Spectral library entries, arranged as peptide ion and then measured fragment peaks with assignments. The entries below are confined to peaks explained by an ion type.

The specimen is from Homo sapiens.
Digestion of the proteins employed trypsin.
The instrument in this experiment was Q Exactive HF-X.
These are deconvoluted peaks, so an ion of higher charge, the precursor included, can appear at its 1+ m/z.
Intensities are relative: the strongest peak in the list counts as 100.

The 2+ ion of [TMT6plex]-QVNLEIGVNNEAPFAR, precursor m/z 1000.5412
158.092 ... 2 = y1-NH3;
175.119 ... 13 = y1;
214.119 ... 1 = internal VN;
217.134 ... 5 = internal PF-CO;
229.130 ... 2 = y2-NH3;
230.170 ... 32 = cleaved tag;
244.093 ... 2 = internal NE;
245.128 ... 4 = internal PF;
246.156 ... 2 = y2;
316.165 ... 4 = internal APF;
330.233 ... 19 = a1;
358.136 ... 2 = internal NNE;
358.228 ... 43 = b1;
429.303 ... 6 = a2;
457.297 ... 16 = b2;
473.250 ... 13 = y4-NH3;
490.277 ... 13 = y4;
544.286 ... 3 = y5-NH3;
561.314 ... 27 = y5;
571.341 ... 19 = b3;
656.430 ... 8 = a4;
684.425 ... 12 = b4;
785.474 ... 4 = a5;
787.373 ... 2 = y7-NH3;
804.399 ... 3 = y7;
813.468 ... 28 = b5;
901.416 ... 1 = y8-NH3;
918.441 ... 5 = y8;
926.551 ... 11 = b6;
983.576 ... 10 = b7;
1017.512 ... 2 = y9;
1074.532 ... 16 = y10;
1082.642 ... 5 = b8;
1187.616 ... 14 = y11;
1196.688 ... 2 = b9;
1316.658 ... 9 = y12;
1429.744 ... 7 = y13;
1439.765 ... 5 = b11;
1510.806 ... 3 = b12;
1543.786 ... 16 = y14;
1642.853 ... 12 = y15;
2000.077 ... 100 = p
Estimated confidence: 99%

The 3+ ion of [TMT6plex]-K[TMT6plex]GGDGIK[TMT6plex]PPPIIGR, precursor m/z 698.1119
112.087 ... 6 = imm(R-NH3);
158.093 ... 10 = y1-NH3;
175.119 ... 46 = y1;
215.114 ... 6 = y2-NH3;
230.170 ... 100 = cleaved tag;
232.140 ... 6 = y2;
405.248 ... 6 = internal PPPI;
555.361 ... 7 = y5;
652.412 ... 10 = y6;
732.438 ... 7 = y7-NH3;
749.459 ... 60 = y7;
816.499 ... 27 = b4;
1106.726 ... 14 = y8;
1276.832 ... 77 = y10;
1315.861 ... 19 = a7;
1343.864 ... 65 = b7;
1440.908 ... 11 = b8;
1720.099 ... 6 = a11;
1748.102 ... 16 = b11
Estimated confidence: 99%

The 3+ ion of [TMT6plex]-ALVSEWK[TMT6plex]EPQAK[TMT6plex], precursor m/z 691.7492
230.170 ... 71 = cleaved tag;
273.212 ... 8 = a1;
301.207 ... 20 = b1;
376.276 ... 26 = y1;
386.296 ... 5 = a2;
414.291 ... 20 = b2;
447.313 ... 12 = y2;
513.360 ... 14 = b3;
600.392 ... 6 = b4;
672.425 ... 46 = y4;
672.906 ... 6 = y7^2;
729.435 ... 12 = b5;
783.458 ... 5 = y5-H2O;
801.467 ... 9 = y5;
915.514 ... 4 = b6;
1158.725 ... 6 = y6;
1244.779 ... 4 = a7;
1272.772 ... 14 = b7;
1373.821 ... 10 = a8;
1401.813 ... 22 = b8;
1560.878 ... 11 = y9;
1626.927 ... 5 = b10;
1659.945 ... 10 = y10;
1773.031 ... 9 = y11;
2073.233 ... 100 = p
Estimated confidence: 99%